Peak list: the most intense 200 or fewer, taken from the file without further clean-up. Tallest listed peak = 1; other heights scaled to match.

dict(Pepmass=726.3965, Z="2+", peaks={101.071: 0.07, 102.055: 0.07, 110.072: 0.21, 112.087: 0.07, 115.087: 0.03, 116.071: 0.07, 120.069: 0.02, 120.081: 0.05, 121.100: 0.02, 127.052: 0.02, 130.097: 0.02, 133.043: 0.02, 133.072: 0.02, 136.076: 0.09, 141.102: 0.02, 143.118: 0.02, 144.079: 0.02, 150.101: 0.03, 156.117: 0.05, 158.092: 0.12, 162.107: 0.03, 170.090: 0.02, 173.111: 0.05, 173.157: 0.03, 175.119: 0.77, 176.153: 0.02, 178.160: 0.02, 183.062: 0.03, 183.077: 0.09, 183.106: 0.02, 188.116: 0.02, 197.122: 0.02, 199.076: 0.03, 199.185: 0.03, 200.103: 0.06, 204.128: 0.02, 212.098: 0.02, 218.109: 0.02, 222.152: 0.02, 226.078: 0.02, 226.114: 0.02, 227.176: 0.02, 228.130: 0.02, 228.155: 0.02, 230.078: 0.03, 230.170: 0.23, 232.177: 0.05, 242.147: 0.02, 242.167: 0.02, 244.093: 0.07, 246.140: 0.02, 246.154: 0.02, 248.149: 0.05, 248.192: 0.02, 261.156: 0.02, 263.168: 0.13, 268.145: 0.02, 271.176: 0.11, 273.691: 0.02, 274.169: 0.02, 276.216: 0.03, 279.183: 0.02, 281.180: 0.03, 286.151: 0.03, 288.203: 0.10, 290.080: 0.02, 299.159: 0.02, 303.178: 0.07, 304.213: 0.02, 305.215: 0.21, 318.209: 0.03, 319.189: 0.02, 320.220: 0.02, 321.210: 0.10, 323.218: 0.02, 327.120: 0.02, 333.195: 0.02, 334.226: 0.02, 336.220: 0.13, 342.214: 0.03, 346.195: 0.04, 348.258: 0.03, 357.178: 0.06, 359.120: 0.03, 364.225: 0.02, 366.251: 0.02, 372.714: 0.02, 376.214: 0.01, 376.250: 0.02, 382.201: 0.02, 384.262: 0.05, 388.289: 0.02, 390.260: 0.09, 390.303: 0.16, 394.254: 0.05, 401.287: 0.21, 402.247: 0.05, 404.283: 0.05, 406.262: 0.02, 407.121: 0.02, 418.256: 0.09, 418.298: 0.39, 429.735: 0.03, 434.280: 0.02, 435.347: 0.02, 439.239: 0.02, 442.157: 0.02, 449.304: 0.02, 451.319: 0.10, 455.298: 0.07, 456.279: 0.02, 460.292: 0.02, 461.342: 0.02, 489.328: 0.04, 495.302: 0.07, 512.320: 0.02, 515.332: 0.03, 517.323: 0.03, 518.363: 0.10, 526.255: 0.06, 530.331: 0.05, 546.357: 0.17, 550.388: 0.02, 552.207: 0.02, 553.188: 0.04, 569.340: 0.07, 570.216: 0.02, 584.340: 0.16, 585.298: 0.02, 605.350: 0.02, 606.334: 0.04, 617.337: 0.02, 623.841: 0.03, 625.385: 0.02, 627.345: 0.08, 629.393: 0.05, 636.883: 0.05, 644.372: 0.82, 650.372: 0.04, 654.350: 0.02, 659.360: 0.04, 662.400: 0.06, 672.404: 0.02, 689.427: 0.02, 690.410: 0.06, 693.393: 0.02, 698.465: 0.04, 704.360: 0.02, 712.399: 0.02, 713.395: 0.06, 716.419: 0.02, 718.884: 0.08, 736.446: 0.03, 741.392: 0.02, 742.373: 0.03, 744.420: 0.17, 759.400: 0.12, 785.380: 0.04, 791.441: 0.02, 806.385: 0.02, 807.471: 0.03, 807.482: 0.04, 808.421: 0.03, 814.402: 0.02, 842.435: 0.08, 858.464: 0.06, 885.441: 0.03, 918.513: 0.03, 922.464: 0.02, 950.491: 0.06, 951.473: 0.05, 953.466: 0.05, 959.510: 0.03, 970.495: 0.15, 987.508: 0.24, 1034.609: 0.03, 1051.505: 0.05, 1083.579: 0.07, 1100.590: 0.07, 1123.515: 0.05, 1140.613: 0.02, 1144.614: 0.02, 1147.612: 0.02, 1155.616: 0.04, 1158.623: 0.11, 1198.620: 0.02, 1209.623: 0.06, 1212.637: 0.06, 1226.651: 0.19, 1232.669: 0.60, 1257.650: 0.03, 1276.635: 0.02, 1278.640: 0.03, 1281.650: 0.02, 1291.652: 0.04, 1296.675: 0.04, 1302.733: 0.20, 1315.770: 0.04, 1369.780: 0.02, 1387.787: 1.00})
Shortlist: {"[TMTpro]-LQM[Oxidation]DNELLR": "99%"}
Molecular formula: C55[13C]7H107N15[15N]2O20S; Precursor mass error: +0.7 ppm; Cleavages seen: 8 of 8; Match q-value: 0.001; From protein: Upstream stimulatory factor 2 (USF2, Q15853); Organism: Homo sapiens; Neutral mass: 1450.778 Da
Identified fragments: 101.071 = Imm-Q, 102.055 = Imm-E, 112.087 = Imm-R-NH3, 158.092 = y1-NH3+, 175.119 = y1+, 271.176 = y2-NH3+, 288.203 = y2+, 305.215 = cleaved tag, 357.178 = internal NEL, 359.120 = internal DNE, 384.262 = y3-NH3+, 390.303 = a1+, 401.287 = y3+, 418.298 = b1+, 512.320 = y4-H2O+, 518.363 = a2+, 530.331 = y4+, 546.357 = b2+, 627.345 = y5-NH3+, 629.393 = b3-CH4SO+, 644.372 = y5+, 693.393 = b3+, 741.392 = y6-H2O+, 742.373 = y6-NH3+, 744.420 = b4-CH4SO+, 759.400 = y6+, 808.421 = b4+, 842.435 = y7-CH4SO+, 858.464 = b5-CH4SO+, 922.464 = b5+, 970.495 = y8-CH4SO+, 987.508 = b6-CH4SO+, 1051.505 = b6+, 1100.590 = b7-CH4SO+

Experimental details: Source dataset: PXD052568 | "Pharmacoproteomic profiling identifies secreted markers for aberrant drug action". This one is from Homo sapiens. The sample: strain: HepaRG. Protease for the digest: trypsin.